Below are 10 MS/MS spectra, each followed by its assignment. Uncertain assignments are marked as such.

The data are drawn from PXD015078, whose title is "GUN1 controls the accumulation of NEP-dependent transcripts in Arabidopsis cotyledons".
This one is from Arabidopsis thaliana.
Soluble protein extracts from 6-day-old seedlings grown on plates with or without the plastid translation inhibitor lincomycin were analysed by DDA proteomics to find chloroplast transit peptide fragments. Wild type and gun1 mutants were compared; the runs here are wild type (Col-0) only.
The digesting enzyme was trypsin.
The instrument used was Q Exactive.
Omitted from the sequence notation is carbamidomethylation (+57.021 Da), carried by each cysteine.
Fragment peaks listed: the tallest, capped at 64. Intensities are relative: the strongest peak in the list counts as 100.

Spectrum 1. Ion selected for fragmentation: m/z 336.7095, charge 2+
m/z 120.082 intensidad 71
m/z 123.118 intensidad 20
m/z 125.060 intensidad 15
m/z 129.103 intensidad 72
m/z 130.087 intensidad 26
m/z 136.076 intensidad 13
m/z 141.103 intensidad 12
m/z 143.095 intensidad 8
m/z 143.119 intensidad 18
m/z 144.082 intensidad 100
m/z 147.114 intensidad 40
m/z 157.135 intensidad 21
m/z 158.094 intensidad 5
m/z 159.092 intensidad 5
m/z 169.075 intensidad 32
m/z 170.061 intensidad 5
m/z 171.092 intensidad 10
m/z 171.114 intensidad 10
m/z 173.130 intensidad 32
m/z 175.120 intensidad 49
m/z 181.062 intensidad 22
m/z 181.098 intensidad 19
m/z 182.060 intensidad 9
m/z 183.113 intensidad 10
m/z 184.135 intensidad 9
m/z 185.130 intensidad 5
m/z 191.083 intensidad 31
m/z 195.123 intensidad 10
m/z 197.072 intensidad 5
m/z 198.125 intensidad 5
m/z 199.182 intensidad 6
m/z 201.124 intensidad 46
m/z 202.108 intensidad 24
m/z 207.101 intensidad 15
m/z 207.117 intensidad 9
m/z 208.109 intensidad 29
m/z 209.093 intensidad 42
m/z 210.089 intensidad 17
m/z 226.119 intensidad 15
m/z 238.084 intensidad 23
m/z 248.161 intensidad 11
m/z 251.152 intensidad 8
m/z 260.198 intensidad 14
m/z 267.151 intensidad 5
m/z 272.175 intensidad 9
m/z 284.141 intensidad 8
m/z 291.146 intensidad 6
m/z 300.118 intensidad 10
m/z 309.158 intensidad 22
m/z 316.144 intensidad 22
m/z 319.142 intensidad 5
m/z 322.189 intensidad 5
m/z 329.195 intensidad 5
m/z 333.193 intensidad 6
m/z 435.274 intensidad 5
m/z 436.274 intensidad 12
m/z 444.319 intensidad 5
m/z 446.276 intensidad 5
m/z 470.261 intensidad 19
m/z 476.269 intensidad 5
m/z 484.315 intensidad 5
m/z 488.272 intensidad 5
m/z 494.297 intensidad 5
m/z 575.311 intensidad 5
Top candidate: unknown

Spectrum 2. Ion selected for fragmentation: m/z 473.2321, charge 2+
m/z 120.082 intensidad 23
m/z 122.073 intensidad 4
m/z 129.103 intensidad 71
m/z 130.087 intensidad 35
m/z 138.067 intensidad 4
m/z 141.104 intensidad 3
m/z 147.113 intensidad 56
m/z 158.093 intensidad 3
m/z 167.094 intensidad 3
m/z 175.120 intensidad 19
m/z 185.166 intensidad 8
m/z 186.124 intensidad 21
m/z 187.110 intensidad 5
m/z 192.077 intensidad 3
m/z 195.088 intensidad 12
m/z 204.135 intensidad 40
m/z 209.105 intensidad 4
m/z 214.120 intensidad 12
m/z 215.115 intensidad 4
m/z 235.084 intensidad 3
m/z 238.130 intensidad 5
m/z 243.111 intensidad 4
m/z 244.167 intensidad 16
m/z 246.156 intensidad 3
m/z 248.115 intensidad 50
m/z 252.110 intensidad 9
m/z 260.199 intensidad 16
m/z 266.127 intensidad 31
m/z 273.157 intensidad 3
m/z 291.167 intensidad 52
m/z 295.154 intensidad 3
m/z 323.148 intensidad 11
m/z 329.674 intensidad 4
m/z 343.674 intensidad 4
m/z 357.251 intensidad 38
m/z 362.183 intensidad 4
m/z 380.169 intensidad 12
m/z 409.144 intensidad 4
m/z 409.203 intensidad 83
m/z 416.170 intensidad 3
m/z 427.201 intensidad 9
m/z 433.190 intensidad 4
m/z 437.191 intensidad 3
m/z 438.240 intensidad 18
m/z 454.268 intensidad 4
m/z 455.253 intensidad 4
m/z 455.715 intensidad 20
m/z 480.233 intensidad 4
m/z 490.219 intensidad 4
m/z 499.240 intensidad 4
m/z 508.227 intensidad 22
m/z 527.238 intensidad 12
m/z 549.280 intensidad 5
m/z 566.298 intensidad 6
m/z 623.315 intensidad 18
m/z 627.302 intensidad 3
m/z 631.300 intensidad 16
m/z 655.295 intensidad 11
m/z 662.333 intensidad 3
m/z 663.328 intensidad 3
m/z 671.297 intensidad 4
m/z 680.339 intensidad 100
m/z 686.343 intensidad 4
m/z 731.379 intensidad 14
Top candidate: not identified

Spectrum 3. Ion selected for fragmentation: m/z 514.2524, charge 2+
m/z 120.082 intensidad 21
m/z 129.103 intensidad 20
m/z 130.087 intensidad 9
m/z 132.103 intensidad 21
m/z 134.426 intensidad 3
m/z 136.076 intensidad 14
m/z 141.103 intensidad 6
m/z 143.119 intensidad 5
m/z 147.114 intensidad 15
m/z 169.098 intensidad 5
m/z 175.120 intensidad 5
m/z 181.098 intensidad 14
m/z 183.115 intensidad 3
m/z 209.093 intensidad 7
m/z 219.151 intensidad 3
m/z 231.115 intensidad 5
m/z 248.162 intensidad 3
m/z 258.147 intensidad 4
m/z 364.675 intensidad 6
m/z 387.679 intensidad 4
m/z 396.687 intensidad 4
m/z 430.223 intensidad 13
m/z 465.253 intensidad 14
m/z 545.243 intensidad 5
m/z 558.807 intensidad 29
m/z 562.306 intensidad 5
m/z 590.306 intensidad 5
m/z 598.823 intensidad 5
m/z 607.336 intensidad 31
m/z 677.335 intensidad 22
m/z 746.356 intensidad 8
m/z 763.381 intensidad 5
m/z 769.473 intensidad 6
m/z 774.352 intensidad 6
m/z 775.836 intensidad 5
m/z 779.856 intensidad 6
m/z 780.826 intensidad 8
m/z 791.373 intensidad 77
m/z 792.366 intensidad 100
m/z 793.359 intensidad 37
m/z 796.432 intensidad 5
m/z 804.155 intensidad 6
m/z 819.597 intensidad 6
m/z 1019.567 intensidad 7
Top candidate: not identified

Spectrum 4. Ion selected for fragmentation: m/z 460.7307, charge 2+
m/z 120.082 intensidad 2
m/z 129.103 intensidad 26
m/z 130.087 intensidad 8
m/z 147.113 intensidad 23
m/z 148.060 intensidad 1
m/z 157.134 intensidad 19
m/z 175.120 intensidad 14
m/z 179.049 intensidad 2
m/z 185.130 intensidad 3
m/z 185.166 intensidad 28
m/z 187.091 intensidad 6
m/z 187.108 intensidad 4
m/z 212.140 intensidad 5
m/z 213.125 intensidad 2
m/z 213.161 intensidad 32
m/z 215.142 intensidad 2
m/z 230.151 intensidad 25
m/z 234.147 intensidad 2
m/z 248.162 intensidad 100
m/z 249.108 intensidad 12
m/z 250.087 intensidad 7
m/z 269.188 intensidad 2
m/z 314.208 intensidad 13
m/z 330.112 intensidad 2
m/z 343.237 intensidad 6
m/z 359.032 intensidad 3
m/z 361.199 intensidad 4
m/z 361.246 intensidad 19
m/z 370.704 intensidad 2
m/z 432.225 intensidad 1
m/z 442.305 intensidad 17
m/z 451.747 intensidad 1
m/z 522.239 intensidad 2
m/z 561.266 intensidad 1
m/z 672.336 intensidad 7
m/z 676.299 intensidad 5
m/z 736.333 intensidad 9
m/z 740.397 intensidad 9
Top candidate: unidentified

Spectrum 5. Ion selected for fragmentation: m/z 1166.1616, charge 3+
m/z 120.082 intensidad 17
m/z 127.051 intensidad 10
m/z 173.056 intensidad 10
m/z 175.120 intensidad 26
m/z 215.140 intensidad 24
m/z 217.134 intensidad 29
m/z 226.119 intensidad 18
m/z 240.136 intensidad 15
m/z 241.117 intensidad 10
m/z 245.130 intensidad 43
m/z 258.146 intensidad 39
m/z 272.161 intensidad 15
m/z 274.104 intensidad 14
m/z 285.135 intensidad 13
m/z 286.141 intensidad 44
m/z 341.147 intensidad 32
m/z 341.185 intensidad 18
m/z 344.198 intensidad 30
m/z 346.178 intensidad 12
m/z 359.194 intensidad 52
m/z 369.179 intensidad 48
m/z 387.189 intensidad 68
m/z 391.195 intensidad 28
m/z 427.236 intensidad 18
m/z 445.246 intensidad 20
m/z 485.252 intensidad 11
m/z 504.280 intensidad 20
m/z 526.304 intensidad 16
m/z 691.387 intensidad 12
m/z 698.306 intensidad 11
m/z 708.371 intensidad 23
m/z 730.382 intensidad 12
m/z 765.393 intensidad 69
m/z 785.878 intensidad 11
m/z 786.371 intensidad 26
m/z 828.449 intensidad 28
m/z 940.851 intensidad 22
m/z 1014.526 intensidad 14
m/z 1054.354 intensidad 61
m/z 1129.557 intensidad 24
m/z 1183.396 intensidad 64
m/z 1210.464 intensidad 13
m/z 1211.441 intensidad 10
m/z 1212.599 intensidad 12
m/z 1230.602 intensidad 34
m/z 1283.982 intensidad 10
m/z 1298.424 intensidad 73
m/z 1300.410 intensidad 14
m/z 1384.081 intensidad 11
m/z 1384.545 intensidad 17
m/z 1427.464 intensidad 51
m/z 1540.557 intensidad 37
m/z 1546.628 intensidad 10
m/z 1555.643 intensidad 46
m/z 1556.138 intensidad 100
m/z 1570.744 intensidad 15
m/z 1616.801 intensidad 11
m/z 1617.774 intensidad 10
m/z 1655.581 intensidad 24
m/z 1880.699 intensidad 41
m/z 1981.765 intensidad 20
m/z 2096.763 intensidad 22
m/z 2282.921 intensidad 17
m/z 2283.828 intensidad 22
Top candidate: not identified

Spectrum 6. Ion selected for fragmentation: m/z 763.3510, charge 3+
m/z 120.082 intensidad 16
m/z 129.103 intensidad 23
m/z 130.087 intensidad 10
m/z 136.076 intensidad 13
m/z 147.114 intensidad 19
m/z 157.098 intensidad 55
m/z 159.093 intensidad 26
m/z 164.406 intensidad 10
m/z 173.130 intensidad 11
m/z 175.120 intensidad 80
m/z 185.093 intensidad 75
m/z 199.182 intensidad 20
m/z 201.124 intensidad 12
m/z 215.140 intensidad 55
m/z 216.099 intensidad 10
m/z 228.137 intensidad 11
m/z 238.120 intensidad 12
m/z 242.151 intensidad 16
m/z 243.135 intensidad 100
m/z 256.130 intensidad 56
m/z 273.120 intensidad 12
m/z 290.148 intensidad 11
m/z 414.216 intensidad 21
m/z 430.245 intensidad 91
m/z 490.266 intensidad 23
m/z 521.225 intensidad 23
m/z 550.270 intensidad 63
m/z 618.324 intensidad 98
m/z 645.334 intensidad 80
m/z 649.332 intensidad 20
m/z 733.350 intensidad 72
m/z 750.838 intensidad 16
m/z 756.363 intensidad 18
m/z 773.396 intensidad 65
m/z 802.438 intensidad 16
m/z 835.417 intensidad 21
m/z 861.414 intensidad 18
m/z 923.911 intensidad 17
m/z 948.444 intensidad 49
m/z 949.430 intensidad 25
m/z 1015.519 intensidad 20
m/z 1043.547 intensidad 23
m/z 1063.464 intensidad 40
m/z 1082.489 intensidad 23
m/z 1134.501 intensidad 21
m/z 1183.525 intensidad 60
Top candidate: unknown

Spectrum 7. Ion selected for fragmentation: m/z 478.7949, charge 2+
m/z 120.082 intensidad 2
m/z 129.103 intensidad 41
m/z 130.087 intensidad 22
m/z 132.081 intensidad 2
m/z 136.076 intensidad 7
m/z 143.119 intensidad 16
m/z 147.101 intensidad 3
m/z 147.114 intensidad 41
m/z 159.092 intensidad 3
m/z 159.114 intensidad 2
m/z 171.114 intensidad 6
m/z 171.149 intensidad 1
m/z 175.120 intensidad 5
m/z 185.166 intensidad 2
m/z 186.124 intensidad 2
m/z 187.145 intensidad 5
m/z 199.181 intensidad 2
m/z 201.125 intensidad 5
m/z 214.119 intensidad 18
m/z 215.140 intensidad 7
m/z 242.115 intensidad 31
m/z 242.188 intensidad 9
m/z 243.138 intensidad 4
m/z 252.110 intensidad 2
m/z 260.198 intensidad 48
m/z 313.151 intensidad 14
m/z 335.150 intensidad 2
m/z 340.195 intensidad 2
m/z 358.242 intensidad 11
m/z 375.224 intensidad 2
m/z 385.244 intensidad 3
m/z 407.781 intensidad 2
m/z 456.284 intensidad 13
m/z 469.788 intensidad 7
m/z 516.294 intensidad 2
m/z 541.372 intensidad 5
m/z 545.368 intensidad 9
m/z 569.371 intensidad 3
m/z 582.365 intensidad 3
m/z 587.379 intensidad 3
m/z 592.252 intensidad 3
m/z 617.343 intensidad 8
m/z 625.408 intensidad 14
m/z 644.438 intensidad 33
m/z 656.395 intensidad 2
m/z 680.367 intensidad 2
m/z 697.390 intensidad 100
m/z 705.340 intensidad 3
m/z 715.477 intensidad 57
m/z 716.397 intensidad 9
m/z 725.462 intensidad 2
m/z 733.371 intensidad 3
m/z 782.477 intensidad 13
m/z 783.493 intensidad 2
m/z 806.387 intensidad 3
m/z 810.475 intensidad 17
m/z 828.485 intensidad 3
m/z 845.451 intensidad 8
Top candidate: unidentified

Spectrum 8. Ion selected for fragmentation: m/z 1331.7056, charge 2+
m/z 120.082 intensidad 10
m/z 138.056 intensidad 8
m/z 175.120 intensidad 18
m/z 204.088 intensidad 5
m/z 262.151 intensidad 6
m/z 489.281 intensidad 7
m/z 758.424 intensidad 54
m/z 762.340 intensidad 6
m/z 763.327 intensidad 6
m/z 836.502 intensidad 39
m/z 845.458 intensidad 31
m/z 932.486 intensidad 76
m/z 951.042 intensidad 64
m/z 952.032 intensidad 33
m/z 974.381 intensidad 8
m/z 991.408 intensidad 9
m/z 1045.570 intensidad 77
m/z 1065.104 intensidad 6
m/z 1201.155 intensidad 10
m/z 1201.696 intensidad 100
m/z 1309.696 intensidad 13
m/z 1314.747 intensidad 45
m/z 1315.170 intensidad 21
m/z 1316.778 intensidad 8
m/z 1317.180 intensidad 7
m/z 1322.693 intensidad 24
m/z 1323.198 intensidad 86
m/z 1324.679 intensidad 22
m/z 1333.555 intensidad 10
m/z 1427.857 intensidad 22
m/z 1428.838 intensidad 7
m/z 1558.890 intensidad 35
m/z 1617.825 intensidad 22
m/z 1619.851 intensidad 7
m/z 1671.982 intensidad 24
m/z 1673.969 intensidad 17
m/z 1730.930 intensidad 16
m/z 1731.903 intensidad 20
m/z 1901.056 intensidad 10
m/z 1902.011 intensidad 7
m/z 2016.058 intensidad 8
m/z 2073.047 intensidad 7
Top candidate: no confident match

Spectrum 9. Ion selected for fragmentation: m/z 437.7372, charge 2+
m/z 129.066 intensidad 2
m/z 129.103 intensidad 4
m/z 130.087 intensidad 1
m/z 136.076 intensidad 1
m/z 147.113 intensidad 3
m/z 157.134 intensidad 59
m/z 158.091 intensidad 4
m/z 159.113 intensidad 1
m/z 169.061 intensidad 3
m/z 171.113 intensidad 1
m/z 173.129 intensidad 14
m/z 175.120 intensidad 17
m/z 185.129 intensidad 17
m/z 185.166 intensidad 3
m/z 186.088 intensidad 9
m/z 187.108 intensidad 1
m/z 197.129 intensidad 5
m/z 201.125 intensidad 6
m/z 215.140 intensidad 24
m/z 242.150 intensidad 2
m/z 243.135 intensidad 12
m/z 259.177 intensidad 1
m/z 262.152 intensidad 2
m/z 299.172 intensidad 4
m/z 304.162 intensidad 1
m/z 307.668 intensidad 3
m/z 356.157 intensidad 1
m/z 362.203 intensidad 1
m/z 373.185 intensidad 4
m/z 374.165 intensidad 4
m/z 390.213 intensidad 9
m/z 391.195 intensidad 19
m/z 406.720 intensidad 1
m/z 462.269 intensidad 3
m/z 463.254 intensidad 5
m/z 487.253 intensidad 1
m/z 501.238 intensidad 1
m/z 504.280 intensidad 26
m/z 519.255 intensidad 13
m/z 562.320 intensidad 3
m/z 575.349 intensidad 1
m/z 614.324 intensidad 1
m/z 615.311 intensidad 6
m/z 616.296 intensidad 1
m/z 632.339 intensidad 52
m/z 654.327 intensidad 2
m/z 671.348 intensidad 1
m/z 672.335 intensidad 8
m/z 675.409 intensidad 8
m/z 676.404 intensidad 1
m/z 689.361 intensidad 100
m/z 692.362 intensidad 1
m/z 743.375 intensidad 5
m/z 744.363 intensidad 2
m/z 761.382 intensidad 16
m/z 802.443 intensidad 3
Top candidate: LELEQSR, probability 0.70; else LEQLSER, probability 0.20
Matched peaks (best match): [(158.091, "y1-NH3"), (175.120, "y1"), (215.140, "a2"), (243.135, "b2"), (262.152, "y2"), (307.668, "y5-H2O²⁺"), (373.185, "y3-NH3"), (390.213, "y3"), (519.255, "y4"), (614.324, "y5-H2O"), (615.311, "y5-NH3"), (632.339, "y5"), (743.375, "y6-H2O"), (744.363, "y6-NH3"), (761.382, "y6")]

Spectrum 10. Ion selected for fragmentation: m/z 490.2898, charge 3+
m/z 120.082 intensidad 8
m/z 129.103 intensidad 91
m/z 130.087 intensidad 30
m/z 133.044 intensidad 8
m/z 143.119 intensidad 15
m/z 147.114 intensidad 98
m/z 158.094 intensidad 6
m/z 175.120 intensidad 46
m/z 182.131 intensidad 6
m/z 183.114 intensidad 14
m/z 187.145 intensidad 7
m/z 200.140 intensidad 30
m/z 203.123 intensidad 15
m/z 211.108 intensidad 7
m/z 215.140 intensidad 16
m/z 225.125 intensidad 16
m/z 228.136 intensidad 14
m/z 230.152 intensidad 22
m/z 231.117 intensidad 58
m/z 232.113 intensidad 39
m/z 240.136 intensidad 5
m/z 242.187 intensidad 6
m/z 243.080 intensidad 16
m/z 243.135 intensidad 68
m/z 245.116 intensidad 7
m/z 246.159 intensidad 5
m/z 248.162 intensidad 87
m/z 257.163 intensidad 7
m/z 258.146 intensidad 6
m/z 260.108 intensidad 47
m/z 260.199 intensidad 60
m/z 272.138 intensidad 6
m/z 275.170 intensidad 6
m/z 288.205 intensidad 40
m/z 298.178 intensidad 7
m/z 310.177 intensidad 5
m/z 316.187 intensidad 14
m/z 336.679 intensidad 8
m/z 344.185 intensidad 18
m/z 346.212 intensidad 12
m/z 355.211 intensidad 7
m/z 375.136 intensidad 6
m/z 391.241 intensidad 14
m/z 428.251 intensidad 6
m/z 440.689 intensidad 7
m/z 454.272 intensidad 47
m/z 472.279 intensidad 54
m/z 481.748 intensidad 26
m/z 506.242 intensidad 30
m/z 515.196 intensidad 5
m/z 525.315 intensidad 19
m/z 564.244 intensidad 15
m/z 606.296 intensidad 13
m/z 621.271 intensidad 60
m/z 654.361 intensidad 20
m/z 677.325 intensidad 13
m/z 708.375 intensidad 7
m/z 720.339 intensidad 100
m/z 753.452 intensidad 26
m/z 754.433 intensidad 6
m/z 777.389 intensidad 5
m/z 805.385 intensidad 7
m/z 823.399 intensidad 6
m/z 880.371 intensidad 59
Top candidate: unassigned